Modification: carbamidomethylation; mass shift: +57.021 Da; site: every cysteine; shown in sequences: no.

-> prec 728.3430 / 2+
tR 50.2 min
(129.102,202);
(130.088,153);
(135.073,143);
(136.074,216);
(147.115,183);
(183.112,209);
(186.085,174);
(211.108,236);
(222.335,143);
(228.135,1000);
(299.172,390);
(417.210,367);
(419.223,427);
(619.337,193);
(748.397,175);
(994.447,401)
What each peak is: 129.102 [y1-H2O], 130.088 [y1-NH3], 136.074 [imm. Y], 147.115 [y1], 211.108 [b2-NH3], 228.135 [b2], 299.172 [b3], 419.223 [y4], 619.337 [y6], 748.397 [y7], 994.447 [y9]
Possible identities:
1. LNAYMDESISGQK: almost certain
Molecular formula: C61H98N16O23S; Calculated mass: 1454.6711 Da; Explained intensity: 78%; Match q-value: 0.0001; Source protein: ABC transporter, ATP-binding/permease protein (SP_2073, A0A0H2US37); Protein's organism: Streptococcus pneumoniae; Measured neutral mass: 1454.671 Da; Order taken from the database: L1-N2, M5-D6, S8-I9, S10-Q12

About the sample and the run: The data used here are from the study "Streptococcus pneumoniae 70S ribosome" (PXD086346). Sample: Streptococcus pneumoniae TIGR4. The study checks for ribosomal protein bL27 and its N-terminal processing in purified 70S ribosomes of Streptococcus pneumoniae. Ribosomes from wild-type TIGR4 are compared with those from a TIGR4 mutant lacking the Prp protease, one run each. The sample: strain: TIGR4; material: purified 70S ribosome; extract: in-gel trypsin digest, three gel slices. Protein digestion was performed with trypsin. The spectra were recorded on Q Exactive HF.